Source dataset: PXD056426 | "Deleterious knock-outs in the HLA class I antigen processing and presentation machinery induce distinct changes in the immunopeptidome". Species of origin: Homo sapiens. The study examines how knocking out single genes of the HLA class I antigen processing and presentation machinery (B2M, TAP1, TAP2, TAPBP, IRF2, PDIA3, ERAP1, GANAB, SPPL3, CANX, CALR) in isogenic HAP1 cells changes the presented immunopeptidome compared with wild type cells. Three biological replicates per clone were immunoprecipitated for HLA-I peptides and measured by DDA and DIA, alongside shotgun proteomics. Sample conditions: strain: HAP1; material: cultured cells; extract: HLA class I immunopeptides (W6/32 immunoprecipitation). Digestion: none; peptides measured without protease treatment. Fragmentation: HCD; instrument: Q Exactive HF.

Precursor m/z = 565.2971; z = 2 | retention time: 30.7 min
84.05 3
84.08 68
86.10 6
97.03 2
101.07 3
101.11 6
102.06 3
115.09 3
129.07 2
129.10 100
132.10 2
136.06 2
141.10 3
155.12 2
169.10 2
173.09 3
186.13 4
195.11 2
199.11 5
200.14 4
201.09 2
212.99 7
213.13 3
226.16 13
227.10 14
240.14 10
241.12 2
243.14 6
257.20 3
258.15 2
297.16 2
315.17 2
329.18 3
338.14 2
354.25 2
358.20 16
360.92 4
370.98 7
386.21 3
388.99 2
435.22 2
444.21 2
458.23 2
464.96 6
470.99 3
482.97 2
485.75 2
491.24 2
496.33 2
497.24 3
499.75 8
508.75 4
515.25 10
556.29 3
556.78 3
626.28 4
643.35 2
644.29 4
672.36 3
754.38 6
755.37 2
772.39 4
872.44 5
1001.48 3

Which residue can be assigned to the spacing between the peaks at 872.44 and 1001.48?
The observed gap, 129.04, agrees with the residue mass of glutamate (E), 129.04.

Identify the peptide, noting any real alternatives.
KEAEGKEPEL, confident

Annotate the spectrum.
| m/z | ion |
|---|---|
| 84.08 | imm(K-NH3) |
| 358.20 | y3 |
| 240.14 | b2-H2O |
| 515.25 | b5 |
| 499.75 | b9^2 |
| 754.38 | b7-H2O |
| 86.10 | imm(L/I) |
| 243.14 | y2-H2O |
| 101.11 | a1 |
| 872.44 | y8 |
| 772.39 | b7 |
| 556.78 | precursor-NH3^2 |
| 84.05 | imm(E-H2O) |
| 497.24 | b5-H2O |
| 102.06 | imm(E) |
| 1001.48 | y9 |
| 329.18 | b3 |
| 672.36 | y6 |
| 556.29 | precursor-H2O^2 |
| 386.21 | int(AEGK) |
| 435.22 | b8^2 |
| 297.16 | int(EGK-H2O) |
| 258.15 | b2 |
| 315.17 | int(EGK) |
| 444.21 | int(EGKE) |
| 755.37 | b7-H2O 13C |
| 132.10 | y1 |
| 458.23 | b4 |
| 643.35 | b6 |
| 241.12 | b2-NH3 |
| 491.24 | b9-NH3^2 |